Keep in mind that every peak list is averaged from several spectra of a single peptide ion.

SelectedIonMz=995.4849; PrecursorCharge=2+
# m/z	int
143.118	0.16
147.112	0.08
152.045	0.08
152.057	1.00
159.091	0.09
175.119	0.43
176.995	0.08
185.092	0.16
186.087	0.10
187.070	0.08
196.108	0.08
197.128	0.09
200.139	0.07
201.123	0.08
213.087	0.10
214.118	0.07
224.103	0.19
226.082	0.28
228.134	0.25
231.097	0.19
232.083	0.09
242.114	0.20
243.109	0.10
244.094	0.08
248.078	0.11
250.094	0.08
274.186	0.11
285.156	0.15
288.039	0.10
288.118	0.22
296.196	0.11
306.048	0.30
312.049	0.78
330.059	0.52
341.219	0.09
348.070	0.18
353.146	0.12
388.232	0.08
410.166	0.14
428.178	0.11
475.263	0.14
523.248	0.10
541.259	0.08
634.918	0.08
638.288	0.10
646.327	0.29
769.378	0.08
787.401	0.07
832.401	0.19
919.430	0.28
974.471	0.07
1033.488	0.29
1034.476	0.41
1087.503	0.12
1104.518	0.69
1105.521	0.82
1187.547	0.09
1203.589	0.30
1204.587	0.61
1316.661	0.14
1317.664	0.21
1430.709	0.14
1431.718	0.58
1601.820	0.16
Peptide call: GTTEGIN[+0.9840]LVANSWGNSNVR [75%]; alternatively GTTEGINLVAN[+0.9840]SWGNSNVR [25%]
The fragments leave the site open.
Protein: Cysteine desulfurase (sufS, P77444) | Protein positions: 93-111
Labelled peaks, assuming the first: 1105.521 y10 isotope, 1104.518 y10, 1431.718 y13, 175.119 y1, 1203.589 y11, 1033.488 y9, 646.327 y6, 919.430 y8, 288.118 TEG internal, 1317.664 y12 isotope, 242.114 b3-H2O, 832.401 y7, 1601.820 y15, 285.156 VAN internal, 1316.661 y12, 475.263 y4, 1087.503 y10-NH3, 274.186 y2, 428.178 b5-H2O, 159.091 imm W, 388.232 y3, 541.259 b6-H2O, 769.378 b8-H2O, 787.401 b8

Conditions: The sample comes from Escherichia coli. Ions fragmented via HCD.